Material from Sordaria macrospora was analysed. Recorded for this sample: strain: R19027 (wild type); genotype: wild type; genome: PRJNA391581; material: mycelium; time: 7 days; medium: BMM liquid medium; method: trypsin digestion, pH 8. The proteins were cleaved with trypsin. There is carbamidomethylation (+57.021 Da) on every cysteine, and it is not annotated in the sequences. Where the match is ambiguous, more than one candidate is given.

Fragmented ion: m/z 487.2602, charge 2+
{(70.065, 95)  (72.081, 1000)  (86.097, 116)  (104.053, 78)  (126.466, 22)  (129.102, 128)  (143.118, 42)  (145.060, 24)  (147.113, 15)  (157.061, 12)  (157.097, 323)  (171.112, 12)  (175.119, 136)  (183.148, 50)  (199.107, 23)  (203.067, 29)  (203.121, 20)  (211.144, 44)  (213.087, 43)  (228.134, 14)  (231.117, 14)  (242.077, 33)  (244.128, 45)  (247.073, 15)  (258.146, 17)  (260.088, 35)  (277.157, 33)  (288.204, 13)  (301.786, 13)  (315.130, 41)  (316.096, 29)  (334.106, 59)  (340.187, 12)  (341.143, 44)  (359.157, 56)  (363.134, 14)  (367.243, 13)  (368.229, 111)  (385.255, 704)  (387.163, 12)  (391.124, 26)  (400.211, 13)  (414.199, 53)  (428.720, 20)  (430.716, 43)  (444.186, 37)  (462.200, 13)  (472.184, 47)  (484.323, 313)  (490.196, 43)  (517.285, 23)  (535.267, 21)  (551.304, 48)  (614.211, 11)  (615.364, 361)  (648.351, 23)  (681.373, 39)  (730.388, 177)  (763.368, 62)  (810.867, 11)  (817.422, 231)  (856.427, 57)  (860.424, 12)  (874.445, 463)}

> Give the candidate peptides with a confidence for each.
VGSDMVPLR
Estimated confidence: 99%

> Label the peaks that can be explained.
Imm-P = 70.065 | Imm-V = 72.081 | Imm-L/I = 86.097 | Imm-M = 104.053 | a2 = 129.102 | internal GS = 145.060 | b2 = 157.097 | y1 = 175.119 | internal PL-CO = 183.148 | internal SD = 203.067 | internal MV-CO = 203.121 | internal PL = 211.144 | internal MV = 231.117 | internal GSD-H2O = 242.077 | b3 = 244.128 | internal DM = 247.073 | internal GSD = 260.088 | y2 = 288.204 | internal SDM-H2O = 316.096 | internal SDM = 334.106 | b4-H2O = 341.143 | b4 = 359.157 | y3-H2O = 367.243 | y3-NH3 = 368.229 | y3 = 385.255 | internal GSDM = 391.124 | y7-H2O++ = 400.211 | y8-H2O++ = 428.720 | a5 = 462.200 | b5-H2O = 472.184 | y4 = 484.323 | b5 = 490.196 | y5 = 615.364 | y6 = 730.388 | y7 = 817.422 | y8-H2O = 856.427 | y8 = 874.445

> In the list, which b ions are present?
b2, b3, b4 and b5.

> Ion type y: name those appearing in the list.
y1, y2, y3, y4, y5, y6, y7 and y8.